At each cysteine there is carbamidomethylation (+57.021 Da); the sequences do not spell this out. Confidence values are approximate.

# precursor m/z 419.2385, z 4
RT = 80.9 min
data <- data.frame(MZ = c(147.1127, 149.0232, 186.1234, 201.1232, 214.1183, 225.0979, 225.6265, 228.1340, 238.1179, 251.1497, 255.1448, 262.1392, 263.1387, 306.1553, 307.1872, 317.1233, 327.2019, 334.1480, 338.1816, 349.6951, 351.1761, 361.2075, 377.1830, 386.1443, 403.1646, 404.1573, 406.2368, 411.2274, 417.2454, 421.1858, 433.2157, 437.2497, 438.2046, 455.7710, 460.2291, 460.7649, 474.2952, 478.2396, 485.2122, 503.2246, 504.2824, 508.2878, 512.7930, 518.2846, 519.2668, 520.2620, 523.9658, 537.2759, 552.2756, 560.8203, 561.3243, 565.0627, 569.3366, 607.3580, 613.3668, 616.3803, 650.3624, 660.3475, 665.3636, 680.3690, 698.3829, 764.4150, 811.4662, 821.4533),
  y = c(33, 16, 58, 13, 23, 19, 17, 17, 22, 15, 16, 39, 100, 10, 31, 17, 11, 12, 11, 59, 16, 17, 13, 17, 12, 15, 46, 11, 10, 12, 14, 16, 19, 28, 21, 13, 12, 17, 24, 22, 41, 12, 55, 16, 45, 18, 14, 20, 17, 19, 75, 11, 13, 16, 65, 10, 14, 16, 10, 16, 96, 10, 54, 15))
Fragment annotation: y(1) (147.1127), y(2) (262.1392), y(3) (361.2075), y(4) (474.2952), y(5) (561.3243), y(6) (698.3829), y(6) 2+ (349.6951), y(7) (811.4662), y(7) 2+ (406.2368), y(8) 2+ (455.7710), y(9) 2+ (512.7930), y(10) 2+ (569.3366), b(2) (214.1183), b(3) (351.1761), b(4) (438.2046), b(5) (537.2759), b(6) (650.3624), y(6)-H2O (680.3690), y(9)-NH3 2+ (504.2824), y(10)-NH3 2+ (560.8203), b(3)-NH3 (334.1480), b(4)-NH3 (421.1858), b(5)-H2O (519.2668), a(2) (186.1234), internal-SL (201.1232), internal-HS (225.0979), internal-LN (228.1340), internal-LH (251.1497), internal-VLN (327.2019), internal-LHS (338.1816), internal-HSVL (437.2497)
Proposed sequence: NVHSVLNVLHSLVDK [0.99]
Modifications: none
Chemical formula: C74H124N22O22
Precursor mass error: -0.7 ppm
Share of listed intensity explained: 59%
Bond coverage: 13 of 14

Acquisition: Derived from Homo sapiens. Experimental condition: strain: NB4; material: cells; medium: RPMI-1640; method: label-free nanoLC-MS/MS, Q Exactive, Top10 HCD. Acquired with HCD fragmentation.